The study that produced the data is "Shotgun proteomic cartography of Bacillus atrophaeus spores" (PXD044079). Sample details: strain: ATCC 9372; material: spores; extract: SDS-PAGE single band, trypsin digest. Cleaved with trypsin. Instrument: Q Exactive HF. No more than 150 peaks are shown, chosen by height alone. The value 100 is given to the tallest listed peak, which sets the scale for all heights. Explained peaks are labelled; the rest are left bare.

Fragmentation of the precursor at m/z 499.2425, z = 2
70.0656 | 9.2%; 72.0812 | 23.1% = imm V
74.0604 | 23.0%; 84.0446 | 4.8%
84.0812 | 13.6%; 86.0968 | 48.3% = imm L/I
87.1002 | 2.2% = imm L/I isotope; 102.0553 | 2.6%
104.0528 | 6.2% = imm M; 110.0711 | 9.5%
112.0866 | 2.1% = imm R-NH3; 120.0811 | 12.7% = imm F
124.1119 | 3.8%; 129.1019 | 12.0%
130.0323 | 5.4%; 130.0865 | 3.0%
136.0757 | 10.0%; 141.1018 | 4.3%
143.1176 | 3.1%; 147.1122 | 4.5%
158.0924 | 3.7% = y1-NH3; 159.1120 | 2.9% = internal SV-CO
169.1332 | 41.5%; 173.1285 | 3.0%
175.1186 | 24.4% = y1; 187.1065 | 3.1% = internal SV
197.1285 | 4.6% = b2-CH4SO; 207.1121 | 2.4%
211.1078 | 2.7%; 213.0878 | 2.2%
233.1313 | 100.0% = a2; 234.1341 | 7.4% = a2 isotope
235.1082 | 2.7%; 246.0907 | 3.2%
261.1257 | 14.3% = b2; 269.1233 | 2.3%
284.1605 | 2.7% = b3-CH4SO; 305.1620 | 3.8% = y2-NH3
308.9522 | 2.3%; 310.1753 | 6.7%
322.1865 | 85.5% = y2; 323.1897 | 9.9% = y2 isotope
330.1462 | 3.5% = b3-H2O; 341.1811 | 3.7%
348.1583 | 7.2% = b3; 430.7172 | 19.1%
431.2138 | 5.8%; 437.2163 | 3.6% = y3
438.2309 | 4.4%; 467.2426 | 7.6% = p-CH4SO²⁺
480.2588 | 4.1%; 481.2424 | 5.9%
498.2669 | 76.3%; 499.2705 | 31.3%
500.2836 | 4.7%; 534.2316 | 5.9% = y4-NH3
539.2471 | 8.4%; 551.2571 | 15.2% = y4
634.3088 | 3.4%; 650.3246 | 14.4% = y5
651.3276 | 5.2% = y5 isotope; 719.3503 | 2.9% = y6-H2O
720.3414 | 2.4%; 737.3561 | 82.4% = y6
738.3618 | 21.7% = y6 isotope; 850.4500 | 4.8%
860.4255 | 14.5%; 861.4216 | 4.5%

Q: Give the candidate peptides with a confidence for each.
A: M[+15.9949]ISVNDFR (secure)